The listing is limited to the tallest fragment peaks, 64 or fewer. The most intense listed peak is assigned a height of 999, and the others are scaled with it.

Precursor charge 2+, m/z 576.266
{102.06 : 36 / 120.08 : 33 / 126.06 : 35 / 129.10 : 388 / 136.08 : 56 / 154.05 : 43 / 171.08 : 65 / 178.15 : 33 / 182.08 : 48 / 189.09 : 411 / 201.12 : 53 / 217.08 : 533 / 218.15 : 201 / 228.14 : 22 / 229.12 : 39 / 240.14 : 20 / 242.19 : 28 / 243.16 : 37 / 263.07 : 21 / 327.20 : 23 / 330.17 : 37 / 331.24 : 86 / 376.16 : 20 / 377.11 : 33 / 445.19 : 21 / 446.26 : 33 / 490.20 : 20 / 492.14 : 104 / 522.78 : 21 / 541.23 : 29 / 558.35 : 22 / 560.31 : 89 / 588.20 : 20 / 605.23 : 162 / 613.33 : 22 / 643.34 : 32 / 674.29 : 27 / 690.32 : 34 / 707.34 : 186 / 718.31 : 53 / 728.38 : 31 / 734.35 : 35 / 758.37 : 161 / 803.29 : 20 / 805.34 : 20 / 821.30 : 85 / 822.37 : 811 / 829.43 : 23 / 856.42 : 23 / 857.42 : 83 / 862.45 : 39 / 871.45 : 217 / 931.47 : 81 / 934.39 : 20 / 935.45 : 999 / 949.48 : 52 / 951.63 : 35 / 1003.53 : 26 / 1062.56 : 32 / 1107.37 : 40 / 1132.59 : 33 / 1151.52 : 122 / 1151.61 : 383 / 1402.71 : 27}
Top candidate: SEIDM(ox)NDIKA
How sure: 99%
Modifications: oxidation on M5
Chemical formula: C46H78N12O20S
Monoisotopic mass: 1150.5176 Da
Source protein: Annexin A1 (ANXA1, P04083)
Location: 304-313
Peak labels:
{102.06 : 36 <imm. E> / 120.08 : 33 <?> / 126.06 : 35 <?> / 129.10 : 388 <?> / 136.08 : 56 <?> / 154.05 : 43 <?> / 171.08 : 65 <?> / 178.15 : 33 <?> / 182.08 : 48 <?> / 189.09 : 411 <a2> / 201.12 : 53 <y2-NH3> / 217.08 : 533 <b2> / 218.15 : 201 <y2> / 228.14 : 22 <?> / 229.12 : 39 <int ID> / 240.14 : 20 <?> / 242.19 : 28 <int IK> / 243.16 : 37 <?> / 263.07 : 21 <int DM(ox)> / 327.20 : 23 <?> / 330.17 : 37 <b3> / 331.24 : 86 <y3> / 376.16 : 20 <int IDM(ox)> / 377.11 : 33 <int DM(ox)N> / 445.19 : 21 <b4> / 446.26 : 33 <y4> / 490.20 : 20 <int IDM(ox)N> / 492.14 : 104 <int DM(ox)ND> / 522.78 : 21 <?> / 541.23 : 29 <?> / 558.35 : 22 <?> / 560.31 : 89 <y5> / 588.20 : 20 <?> / 605.23 : 162 <?> / 613.33 : 22 <?> / 643.34 : 32 <y6-CH4SO> / 674.29 : 27 <?> / 690.32 : 34 <y6-NH3> / 707.34 : 186 <y6> / 718.31 : 53 <?> / 728.38 : 31 <?> / 734.35 : 35 <?> / 758.37 : 161 <y7-CH4SO> / 803.29 : 20 <b7-H2O> / 805.34 : 20 <y7-NH3> / 821.30 : 85 <b7> / 822.37 : 811 <y7> / 829.43 : 23 <?> / 856.42 : 23 <?> / 857.42 : 83 <?> / 862.45 : 39 <?> / 871.45 : 217 <y8-CH4SO> / 931.47 : 81 <?> / 934.39 : 20 <b8> / 935.45 : 999 <y8> / 949.48 : 52 <?> / 951.63 : 35 <?> / 1003.53 : 26 <?> / 1062.56 : 32 <?> / 1107.37 : 40 <?> / 1132.59 : 33 <?> / 1151.52 : 122 <?> / 1151.61 : 383 <?> / 1402.71 : 27 <?>}

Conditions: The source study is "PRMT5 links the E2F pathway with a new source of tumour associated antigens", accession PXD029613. Source organism: Homo sapiens. The sample: strain: HCT116; material: colon cancer cells. The spectra come from peptides that were not subjected to protease digestion. These spectra were measured on Orbitrap Fusion Lumos.